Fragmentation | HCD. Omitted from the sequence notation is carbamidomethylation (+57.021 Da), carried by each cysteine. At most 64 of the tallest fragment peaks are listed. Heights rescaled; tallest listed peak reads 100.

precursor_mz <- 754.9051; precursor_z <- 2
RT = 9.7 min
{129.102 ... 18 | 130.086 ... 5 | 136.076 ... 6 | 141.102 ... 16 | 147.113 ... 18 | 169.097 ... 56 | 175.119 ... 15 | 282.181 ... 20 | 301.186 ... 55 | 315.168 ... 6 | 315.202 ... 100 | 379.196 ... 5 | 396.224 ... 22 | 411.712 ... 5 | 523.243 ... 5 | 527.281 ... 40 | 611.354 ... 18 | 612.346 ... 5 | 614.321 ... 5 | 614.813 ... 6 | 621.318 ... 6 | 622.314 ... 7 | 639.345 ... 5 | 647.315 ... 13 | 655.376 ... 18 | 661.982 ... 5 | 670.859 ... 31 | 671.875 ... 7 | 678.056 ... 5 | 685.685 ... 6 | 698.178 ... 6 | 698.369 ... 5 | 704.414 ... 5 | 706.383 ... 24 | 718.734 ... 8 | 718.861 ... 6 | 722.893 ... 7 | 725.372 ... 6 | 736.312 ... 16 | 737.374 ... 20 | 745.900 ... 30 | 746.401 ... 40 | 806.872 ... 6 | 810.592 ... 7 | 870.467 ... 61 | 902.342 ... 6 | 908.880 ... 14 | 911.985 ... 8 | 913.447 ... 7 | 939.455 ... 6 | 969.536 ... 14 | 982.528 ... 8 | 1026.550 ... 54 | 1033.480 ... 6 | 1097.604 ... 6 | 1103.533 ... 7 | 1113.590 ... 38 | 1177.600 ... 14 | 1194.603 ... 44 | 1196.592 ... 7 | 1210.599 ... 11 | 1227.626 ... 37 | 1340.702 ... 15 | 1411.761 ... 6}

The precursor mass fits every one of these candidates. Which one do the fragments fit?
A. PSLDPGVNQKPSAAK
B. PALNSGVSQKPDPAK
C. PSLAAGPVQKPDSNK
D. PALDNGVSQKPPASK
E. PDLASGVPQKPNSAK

Answer B: PALNSGVSQKPDPAK. Count of matched b and y ions: 3 for A, 20 for B, 3 for C, 9 for D and 4 for E.

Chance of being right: 99%
Peak assignments:
- y1, 147.113
- y3, 315.202
- y5, 527.281
- y6, 655.376
- y8, 870.467
- y9, 969.536
- y10, 1026.550
- y11, 1113.590
- y12, 1227.626
- y12^2+, 614.321
- y13, 1340.702
- y13^2+, 670.859
- y14, 1411.761
- y14^2+, 706.383
- b2, 169.097
- b3, 282.181
- b4, 396.224
- b7, 639.345
- b10, 982.528
- b12, 1194.603
- y1-18, 129.102
- y1-17, 130.086
- y12-17, 1210.599
- b4-17, 379.196
- b7-17, 622.314
- a2, 141.102
- a7, 611.354
- precursor-18^2+, 745.900
- precursor-17^2+, 746.401
- internal LNS, 315.168